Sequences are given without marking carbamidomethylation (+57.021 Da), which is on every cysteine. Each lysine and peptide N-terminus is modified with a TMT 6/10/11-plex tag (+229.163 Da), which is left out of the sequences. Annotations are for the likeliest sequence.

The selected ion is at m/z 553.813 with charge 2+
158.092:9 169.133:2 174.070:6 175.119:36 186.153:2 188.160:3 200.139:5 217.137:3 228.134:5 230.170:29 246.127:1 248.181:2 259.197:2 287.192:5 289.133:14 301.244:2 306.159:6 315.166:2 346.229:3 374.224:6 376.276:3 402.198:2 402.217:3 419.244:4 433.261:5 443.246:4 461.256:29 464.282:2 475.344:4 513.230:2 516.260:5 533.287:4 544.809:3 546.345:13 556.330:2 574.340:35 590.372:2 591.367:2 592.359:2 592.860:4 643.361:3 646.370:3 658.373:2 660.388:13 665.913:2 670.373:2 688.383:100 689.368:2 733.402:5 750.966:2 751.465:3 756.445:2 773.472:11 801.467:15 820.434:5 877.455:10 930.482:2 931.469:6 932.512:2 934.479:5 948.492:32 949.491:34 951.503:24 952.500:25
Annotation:
* 688.383 = b(5)
* 175.119 = y(1)
* 574.340 = b(4)
* 461.256 = b(3)
* 230.170 = tag ion
* 801.467 = b(6)
* 289.133 = y(2)-NH3
* 660.388 = a(5)
* 546.345 = a(4)
* 773.472 = a(6)
* 158.092 = y(1)-NH3
* 306.159 = y(2)
* 374.224 = b(2)
* 820.434 = y(7)
* 228.134 = internal LN
* 516.260 = y(4)-NH3
* 433.261 = a(3)
* 200.139 = internal LN-CO
* 287.192 = b(1)
* 733.402 = y(6)
* 443.246 = b(3)-H2O
* 419.244 = y(3)
* 533.287 = y(4)
* 646.370 = y(5)
* 544.809 = parent-H2O²⁺
* 402.217 = y(3)-NH3
* 346.229 = a(2)
* 315.166 = internal SLN
* 556.330 = b(4)-H2O
* 259.197 = a(1)
* 670.373 = b(5)-H2O
* 932.512 = b(7)
* 402.198 = internal SSLN
Best hit: GSSLNIMR, 99%
Elemental formula: C43[13C]4H84N13[15N]O14S; Explained intensity: 67%; Neutral mass: 1105.611 Da; Order not fixed by the main ion series: none

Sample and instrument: Sample species: Rattus norvegicus. Recorded for this sample: material: whole brain. Peptides were generated by digestion with trypsin. Setup: Orbitrap Fusion, HCD.